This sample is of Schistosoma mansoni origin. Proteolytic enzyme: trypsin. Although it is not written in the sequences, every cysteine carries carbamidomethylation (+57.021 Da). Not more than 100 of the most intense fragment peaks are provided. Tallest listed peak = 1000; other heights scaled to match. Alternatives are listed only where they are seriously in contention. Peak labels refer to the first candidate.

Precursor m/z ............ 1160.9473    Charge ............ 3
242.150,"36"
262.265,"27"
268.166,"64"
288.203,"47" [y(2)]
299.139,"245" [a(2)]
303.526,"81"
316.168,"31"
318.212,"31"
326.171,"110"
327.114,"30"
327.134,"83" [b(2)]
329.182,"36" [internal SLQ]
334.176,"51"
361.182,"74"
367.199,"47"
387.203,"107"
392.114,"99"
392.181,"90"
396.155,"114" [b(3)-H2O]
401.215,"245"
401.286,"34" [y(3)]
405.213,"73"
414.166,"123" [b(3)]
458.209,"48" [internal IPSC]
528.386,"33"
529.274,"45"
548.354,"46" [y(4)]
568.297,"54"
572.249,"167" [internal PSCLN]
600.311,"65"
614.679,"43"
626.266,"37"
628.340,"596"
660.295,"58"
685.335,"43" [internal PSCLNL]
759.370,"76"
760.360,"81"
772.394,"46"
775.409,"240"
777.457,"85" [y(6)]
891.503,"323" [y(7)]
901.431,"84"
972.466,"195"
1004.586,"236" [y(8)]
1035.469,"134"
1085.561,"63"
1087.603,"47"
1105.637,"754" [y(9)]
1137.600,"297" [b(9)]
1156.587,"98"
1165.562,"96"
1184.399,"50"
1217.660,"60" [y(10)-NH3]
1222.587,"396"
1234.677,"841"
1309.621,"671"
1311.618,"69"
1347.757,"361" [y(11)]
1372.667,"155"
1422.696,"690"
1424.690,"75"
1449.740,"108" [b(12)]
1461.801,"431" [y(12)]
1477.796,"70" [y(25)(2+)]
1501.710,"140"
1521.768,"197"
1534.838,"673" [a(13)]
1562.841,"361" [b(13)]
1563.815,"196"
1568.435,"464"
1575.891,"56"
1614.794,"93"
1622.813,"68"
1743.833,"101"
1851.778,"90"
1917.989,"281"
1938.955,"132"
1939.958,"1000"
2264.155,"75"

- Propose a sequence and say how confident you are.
  YYSLQVQVRPSQIPSCLNLETLNTQFILR
Probability: 99%

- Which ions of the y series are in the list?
  y2, y3, y4, y6, y7, y8, y9, y11, y12 and y25.